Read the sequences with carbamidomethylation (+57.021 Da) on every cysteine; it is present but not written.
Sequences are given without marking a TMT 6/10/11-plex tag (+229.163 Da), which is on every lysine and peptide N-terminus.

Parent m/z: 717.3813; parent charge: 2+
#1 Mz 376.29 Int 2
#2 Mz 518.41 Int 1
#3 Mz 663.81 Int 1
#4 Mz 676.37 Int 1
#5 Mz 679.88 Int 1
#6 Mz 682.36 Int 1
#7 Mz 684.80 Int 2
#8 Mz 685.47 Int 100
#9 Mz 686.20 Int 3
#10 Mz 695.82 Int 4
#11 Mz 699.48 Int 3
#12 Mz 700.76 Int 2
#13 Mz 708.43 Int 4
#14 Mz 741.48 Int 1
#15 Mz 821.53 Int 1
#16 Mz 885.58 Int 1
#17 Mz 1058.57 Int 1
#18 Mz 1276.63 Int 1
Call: STMGYM(ox)AAK
Match confidence: possible
Observed mass: 1432.748 Da
Assigned peaks:
| m/z | ion |
|---|---|
| 376.29 | y(1) |
| 518.41 | y(3) |
| 708.43 | p-H2O²⁺ |
| 1058.57 | b(8) |

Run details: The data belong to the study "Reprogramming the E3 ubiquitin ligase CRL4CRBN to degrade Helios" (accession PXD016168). Species of origin: Homo sapiens. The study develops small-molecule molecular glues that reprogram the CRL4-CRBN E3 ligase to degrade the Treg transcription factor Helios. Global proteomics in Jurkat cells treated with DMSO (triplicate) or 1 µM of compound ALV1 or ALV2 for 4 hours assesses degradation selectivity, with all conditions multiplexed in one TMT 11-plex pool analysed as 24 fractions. Experimental condition: run type: fraction series; strain: Jurkat; material: cells; health: T-cell acute lymphoblastic leukemia cell line; time: 4 hours; tmt channels: vehicle (DMSO) x3, ALV1 1 µM, ALV2 1 µM; fraction: 18. Cleaved with trypsin. These are CID spectra acquired on Orbitrap Fusion Lumos. Fragment tolerance: 0.5 m/z.